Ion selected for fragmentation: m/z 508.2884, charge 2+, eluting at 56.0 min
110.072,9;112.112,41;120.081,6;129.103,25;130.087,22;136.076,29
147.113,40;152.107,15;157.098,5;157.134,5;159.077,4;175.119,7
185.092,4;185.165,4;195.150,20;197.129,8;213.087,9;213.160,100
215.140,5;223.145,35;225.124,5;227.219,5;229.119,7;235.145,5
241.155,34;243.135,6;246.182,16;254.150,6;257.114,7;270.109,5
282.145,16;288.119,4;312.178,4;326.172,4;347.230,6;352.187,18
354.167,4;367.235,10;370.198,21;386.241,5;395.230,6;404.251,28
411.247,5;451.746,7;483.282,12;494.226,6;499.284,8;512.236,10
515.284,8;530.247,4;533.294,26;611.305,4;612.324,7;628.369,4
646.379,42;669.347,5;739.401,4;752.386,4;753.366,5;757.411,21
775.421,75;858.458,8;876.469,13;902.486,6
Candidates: {"(+26)-LTELEGTVK": "85%"}
Monoisotopic mass: 1014.5597 Da; Intensity explained: 72%; Bonds covered: 8 of 8; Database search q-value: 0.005; Observed mass: 1014.562 Da; Residues the ladder does not order: none
Fragment annotation:
m/z 112.112: a1+
m/z 129.103: y1-H2O+
m/z 130.087: y1-NH3+
m/z 147.113: y1+
m/z 159.077: int(GT)
m/z 213.160: a2+
m/z 215.140: int(EL-CO)
m/z 223.145: b2-H2O+
m/z 225.124: int(EL-H2O)
m/z 241.155: b2+
m/z 243.135: int(EL)
m/z 246.182: y2+
m/z 270.109: int(EGT-H2O)
m/z 288.119: int(EGT)
m/z 347.230: y3+
m/z 352.187: b3-H2O+
m/z 370.198: b3+
m/z 386.241: y4-H2O+
m/z 404.251: y4+
m/z 483.282: b4+
m/z 499.284: precursor-H2O++
m/z 515.284: y5-H2O+
m/z 533.294: y5+
m/z 612.324: b5+
m/z 628.369: y6-H2O+
m/z 646.379: y6+
m/z 669.347: b6+
m/z 752.386: b7-H2O+
m/z 757.411: y7-H2O+
m/z 775.421: y7+
m/z 858.458: y8-H2O+
m/z 876.469: y8+

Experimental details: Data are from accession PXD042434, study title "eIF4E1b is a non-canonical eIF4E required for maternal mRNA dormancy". The origin of the sample is Danio rerio. Protease for the digest: trypsin. Fragmented by HCD.